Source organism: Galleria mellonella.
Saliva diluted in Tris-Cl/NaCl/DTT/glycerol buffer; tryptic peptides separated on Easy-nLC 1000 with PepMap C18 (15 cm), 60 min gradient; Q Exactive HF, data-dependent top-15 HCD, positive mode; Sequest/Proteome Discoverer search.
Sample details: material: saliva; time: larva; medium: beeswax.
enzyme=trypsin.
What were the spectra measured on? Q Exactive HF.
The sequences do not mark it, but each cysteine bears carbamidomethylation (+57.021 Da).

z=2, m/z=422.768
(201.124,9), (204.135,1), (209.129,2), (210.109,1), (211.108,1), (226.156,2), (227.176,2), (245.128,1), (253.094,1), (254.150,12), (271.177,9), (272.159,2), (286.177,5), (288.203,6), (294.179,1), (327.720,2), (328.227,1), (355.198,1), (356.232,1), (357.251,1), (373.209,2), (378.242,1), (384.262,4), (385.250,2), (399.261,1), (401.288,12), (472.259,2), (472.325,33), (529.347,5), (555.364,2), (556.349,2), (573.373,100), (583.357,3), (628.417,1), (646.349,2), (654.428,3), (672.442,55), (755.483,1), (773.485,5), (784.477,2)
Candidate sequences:
1) ATVTALLR: 99%
Mods: none
Monoisotopic mass: 843.5178 Da
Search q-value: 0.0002
Neutral mass: 843.521 Da
Interpreted peaks: internal TV = 201.124, internal LL = 227.176, b3-H2O = 254.150, y2-NH3 = 271.177, b3 = 272.159, internal TAL = 286.177, y2 = 288.203, y6-H2O 2+ = 327.720, b4-H2O = 355.198, b4 = 373.209, y7-H2O 2+ = 378.242, y3-NH3 = 384.262, internal TALL = 399.261, y3 = 401.288, y4 = 472.325, y5-H2O = 555.364, y5-NH3 = 556.349, y5 = 573.373, y6-H2O = 654.428, y6 = 672.442, y7-H2O = 755.483, y7 = 773.485